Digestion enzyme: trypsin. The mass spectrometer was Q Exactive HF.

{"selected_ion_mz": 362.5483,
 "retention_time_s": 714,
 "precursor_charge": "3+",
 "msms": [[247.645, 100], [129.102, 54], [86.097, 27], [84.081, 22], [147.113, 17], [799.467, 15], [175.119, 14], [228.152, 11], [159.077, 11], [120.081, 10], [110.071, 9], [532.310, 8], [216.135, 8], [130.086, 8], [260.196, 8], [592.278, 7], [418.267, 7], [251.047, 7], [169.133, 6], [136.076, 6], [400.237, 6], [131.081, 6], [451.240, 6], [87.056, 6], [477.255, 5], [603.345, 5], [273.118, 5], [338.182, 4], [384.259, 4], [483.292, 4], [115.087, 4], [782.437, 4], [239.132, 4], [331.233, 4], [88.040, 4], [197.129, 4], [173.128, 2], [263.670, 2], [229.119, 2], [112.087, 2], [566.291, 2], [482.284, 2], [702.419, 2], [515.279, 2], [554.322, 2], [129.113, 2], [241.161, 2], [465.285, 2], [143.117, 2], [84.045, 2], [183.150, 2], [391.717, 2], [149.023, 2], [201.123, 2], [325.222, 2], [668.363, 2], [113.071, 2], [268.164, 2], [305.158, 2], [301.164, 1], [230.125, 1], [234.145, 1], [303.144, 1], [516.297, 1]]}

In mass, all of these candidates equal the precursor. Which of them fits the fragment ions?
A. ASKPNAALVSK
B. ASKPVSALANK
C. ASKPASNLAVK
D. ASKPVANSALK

Selected: D, ASKPVANSALK. Ion types: b and y; matched: 6 for A, 8 for B, 5 for C and 13 for D.

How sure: 99%
Ion assignments: 147.11 [y1], 260.20 [y2], 331.23 [y3], 418.27 [y4], 532.31 [y5], 603.35 [y6], 702.42 [y7], 799.47 [y8], 400.24 [y8^2], 159.08 [b2], 483.29 [b5], 554.32 [b6], 668.36 [b7], 129.10 [y1-18], 130.09 [y1-17], 201.12 [y4-17^2], 515.28 [y5-17], 782.44 [y8-17], 391.72 [y8-17^2], 465.29 [b5-18], 131.08 [a2], 268.16 [int. PVA], 273.12 [int. ANS], 325.22 [int. KPV], 84.08 [K-17 immonium], 86.10 [L/I immonium], 87.06 [N immonium]